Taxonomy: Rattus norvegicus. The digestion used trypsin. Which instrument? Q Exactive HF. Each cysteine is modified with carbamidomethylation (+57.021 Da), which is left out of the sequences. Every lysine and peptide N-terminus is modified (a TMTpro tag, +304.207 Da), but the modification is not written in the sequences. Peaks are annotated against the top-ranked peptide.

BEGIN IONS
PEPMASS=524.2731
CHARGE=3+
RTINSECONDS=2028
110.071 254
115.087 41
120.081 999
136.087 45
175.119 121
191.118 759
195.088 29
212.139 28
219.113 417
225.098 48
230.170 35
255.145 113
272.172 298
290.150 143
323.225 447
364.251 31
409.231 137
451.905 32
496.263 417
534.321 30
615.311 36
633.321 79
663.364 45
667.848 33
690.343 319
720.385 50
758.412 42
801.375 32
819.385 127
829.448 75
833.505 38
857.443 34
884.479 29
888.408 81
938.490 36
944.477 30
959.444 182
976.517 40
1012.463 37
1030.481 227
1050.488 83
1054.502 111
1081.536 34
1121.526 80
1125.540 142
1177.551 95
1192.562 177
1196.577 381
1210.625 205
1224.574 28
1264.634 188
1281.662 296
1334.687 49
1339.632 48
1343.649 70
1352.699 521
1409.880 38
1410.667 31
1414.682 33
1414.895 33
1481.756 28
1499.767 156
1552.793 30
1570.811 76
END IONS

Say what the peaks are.
y1 +R 175.119, y2 +P 272.172, y3 +H 409.231, y4 +S 496.263, y5 +H 633.321, y6 +G 690.343, y7 +E 819.385, b7 938.490, y2-NH3 255.145, y5-H2O 615.311, y7-H2O 801.375, y8-H2O 888.408, y9-H2O 959.444, y10-H2O 1030.481, y11-H2O 1177.551, prec 1570.811, FAA internal 290.150, H immonium 110.071, F immonium 120.081

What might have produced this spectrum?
{"AFAASEGHSHPR": "99%"}

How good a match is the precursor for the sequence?
The calculated m/z comes out at 524.2730, for an error of +0.1 ppm.

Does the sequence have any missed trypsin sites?
Missed cleavages: none.

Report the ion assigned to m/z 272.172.
m/z 272.172, ion y2, the last 2 residues (PR), charge 1+.